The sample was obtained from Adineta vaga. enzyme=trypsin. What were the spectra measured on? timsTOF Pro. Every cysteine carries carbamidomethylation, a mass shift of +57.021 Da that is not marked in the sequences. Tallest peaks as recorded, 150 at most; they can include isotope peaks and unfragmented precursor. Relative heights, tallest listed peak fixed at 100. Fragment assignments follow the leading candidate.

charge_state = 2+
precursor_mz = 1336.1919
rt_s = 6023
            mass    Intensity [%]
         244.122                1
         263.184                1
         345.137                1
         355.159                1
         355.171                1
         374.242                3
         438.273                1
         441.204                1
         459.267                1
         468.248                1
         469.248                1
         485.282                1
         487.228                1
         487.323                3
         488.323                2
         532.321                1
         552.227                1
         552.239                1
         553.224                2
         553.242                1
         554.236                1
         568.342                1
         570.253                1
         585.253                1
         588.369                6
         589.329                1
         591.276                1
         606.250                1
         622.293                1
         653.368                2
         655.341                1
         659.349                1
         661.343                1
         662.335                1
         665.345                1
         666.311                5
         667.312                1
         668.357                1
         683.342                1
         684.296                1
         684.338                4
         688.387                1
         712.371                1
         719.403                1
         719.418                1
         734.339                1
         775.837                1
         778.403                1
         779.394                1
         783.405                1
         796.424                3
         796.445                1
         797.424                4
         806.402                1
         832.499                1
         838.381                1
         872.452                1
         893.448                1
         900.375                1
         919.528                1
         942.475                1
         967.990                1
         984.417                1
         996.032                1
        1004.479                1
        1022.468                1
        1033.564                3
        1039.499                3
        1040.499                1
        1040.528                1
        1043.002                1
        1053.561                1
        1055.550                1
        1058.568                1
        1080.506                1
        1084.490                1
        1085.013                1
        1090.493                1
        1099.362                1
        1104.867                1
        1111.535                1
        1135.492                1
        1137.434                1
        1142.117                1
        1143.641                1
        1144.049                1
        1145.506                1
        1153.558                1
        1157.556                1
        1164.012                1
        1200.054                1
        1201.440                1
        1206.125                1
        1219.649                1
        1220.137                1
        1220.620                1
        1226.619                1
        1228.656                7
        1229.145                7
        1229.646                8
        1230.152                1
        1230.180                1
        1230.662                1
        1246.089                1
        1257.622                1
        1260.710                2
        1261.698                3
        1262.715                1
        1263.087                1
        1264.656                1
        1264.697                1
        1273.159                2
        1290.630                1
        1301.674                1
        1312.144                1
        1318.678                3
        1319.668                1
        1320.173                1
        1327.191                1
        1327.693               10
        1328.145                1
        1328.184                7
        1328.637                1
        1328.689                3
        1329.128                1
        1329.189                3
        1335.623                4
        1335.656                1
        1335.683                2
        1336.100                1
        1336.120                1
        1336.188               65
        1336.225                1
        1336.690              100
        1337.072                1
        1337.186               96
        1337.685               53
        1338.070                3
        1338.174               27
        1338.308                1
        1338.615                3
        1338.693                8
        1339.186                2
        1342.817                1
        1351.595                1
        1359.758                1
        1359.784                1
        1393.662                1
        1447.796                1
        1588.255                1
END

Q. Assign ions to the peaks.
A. y3 +INK 374.242; y4 +I 487.323; y5 +T 588.369; y6 +M 719.418; y7 +L 832.499; y8 +S 919.528; y9 +N 1033.564; y11 +NL 1260.710; y12 +V 1359.758; y21++ 1228.656; b4 441.204; b5 +E 570.253; b6 +I 683.342; b7 +L 796.424; b9 +NE 1039.499; y15-H2O++ 872.452; y21-H2O++ 1219.649; b5-H2O 552.239; b5-NH3 553.224; b6-NH3 666.311; b7-H2O 778.403; b7-NH3 779.394; b8-NH3 893.448; b9-NH3 1022.468; b12-H2O 1393.662; a6 655.341; parent-H2O++ 1327.191; parent-NH3++ 1327.693; parent++ 1336.188; internal LMTI 459.267; internal PQEI 468.248; internal WSVN 487.228; y4 M+1 488.323; b6-NH3 M+1 667.312; b9 M+1 1040.499; parent-NH3++ M+1 1328.184; parent-NH3++ M+2 1328.689; parent-NH3++ M+3 1329.189; parent++ M+1 1336.690; parent++ M+2 1337.186; parent++ M+3 1337.685

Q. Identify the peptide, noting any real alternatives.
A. QSPQEILNEWSVNLNSLMTIINK 99%

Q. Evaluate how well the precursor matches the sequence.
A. The calculated value is m/z 1336.1916, and the resulting error is +0.2 ppm.

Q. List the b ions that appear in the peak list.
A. b4, b5, b6, b7 and b9.

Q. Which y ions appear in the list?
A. y3, y4, y5, y6, y7, y8, y9, y11, y12 and y21.